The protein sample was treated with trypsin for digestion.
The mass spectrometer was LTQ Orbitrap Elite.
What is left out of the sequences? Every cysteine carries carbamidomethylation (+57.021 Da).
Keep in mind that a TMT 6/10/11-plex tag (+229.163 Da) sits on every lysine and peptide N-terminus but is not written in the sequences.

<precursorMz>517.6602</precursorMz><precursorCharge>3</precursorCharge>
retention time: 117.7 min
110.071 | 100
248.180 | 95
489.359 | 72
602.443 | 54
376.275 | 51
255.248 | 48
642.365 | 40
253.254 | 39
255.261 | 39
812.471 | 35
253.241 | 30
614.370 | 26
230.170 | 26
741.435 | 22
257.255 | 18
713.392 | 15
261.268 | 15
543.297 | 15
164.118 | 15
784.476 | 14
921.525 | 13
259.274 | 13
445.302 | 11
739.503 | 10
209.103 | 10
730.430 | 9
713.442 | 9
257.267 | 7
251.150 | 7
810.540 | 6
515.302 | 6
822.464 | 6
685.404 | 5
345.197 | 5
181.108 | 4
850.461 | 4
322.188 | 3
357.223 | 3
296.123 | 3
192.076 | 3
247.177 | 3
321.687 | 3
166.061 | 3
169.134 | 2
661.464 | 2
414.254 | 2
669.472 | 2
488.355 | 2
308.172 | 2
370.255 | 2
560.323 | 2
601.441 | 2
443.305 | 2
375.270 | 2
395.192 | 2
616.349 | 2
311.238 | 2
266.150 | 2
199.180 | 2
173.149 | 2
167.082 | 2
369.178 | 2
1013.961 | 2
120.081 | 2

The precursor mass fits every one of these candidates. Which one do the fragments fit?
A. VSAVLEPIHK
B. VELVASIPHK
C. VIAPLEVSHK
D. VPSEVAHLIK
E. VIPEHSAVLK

Best fit: D
b and y ions matched in the spectrum: 1 for A, 1 for B, 1 for C, 9 for D and 2 for E.

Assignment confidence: 0.99
Assignments: 376.28 [y(1)+], 489.36 [y(2)+], 602.44 [y(3)+], 739.50 [y(4)+], 370.26 [y(4)++], 810.54 [y(5)+], 642.37 [b(4)+], 741.44 [b(5)+], 812.47 [b(6)+], 614.37 [a(4)+], 713.44 [a(5)+], 784.48 [a(6)+], 181.11 [internal-AH-CO], 209.10 [internal-AH], 251.15 [internal-HL], 308.17 [internal-VAH], 322.19 [internal-AHL], 110.07 [H immonium], 230.17 [tag ion]